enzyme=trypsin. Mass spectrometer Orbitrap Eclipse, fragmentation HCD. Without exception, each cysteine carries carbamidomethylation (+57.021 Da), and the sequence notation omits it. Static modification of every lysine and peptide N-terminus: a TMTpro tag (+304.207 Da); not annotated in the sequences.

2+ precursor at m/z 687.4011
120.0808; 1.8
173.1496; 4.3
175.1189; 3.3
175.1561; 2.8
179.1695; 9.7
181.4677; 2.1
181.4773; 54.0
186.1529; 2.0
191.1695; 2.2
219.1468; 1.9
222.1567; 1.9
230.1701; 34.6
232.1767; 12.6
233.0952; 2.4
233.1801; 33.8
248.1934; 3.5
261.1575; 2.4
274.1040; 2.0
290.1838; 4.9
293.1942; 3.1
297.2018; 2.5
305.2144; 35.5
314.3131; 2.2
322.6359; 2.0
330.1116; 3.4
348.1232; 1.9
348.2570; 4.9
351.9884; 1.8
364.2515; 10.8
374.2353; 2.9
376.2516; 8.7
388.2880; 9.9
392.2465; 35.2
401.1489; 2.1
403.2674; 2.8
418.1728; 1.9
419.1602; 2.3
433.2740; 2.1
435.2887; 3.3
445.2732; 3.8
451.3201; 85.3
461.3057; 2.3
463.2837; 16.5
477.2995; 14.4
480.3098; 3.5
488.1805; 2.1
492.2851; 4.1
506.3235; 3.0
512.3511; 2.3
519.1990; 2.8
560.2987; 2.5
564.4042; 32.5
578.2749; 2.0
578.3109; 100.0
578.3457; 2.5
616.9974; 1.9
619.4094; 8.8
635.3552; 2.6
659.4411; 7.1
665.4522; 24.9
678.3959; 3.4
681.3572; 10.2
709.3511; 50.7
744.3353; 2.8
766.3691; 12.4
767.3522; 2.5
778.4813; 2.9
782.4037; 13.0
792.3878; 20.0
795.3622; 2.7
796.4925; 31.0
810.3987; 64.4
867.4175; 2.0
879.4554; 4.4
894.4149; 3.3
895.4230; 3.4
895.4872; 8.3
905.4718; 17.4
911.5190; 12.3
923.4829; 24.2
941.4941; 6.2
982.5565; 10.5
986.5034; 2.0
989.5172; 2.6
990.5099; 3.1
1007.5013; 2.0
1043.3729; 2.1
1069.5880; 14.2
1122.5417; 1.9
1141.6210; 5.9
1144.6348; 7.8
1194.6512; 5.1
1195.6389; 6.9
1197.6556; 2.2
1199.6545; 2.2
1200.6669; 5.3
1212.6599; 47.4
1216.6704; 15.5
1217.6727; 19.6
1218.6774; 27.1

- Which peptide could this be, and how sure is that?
  SADMTIK - 99%

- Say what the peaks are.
  233.0952 → int MT
305.2144 → whole tag
330.1116 → int DMT-H2O
348.1232 → int DMT
364.2515 → a(1)
392.2465 → b(1)
419.1602 → int ADMT
435.2887 → a(2)
445.2732 → b(2)-H2O
451.3201 → y(1)
463.2837 → b(2)
560.2987 → b(3)-H2O
564.4042 → y(2)
578.3109 → b(3)
665.4522 → y(3)
678.3959 → p-H2O^2+
681.3572 → a(4)
709.3511 → b(4)
778.4813 → y(4)-H2O
782.4037 → a(5)
792.3878 → b(5)-H2O
796.4925 → y(4)
810.3987 → b(5)
895.4872 → a(6)
905.4718 → b(6)-H2O
911.5190 → y(5)
923.4829 → b(6)
982.5565 → y(6)

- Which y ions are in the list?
  y1, y2, y3, y4, y5 and y6.

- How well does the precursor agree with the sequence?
  Referenced to the computed m/z of 687.4013, the error is -0.4 ppm.

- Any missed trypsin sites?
  Count: 0.